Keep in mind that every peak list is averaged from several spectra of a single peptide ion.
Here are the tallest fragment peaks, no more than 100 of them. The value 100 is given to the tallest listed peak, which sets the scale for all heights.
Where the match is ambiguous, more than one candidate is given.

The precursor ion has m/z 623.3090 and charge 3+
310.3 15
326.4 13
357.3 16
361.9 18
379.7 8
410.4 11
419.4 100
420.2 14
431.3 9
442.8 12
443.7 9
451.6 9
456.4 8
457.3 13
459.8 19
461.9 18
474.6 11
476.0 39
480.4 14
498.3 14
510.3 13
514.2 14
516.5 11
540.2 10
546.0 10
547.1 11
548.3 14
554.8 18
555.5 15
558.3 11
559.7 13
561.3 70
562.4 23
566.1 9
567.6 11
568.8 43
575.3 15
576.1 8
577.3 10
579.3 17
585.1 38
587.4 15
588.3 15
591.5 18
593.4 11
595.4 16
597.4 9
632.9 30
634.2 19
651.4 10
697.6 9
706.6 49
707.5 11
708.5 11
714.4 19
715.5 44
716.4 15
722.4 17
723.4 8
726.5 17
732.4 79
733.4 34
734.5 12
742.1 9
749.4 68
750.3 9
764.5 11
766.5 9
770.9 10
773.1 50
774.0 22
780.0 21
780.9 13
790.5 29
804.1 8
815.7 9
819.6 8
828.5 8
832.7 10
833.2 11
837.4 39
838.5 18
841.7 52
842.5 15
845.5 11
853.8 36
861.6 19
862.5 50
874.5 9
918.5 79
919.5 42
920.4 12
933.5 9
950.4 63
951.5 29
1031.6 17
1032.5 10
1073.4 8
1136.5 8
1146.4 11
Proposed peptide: DAHRIEDIWQFFYK
Confidence: very high
PTMs: none; Species: Escherichia coli; Stretches of unproven order: R4-I5
Peak annotations:
  310.3 y2
  361.9 b6^2
  419.4 b7^2
  457.3 y3
  476.0 b8^2
  516.5 y7^2
  561.3 y12^3
  568.8 b9^2
  585.1 y13^3
  593.4 b5
  632.9 b10^2
  706.6 b11^2
  722.4 b6
  723.4 b6 iso1
  732.4 y5
  733.4 y5 iso1
  773.1 y11^2
  780.0 b12^2
  837.4 b7
  838.5 b7 iso1
  841.7 y12^2
  861.6 b13^2
  918.5 y6
  919.5 y6 iso1
  950.4 b8
  951.5 b8 iso1
  1031.6 y7
  1032.5 y7 iso1
  1136.5 b9

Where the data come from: Organism(s): Escherichia coli. Fragmentation mode: CID. Fragment m/z values are accurate only to about 0.5.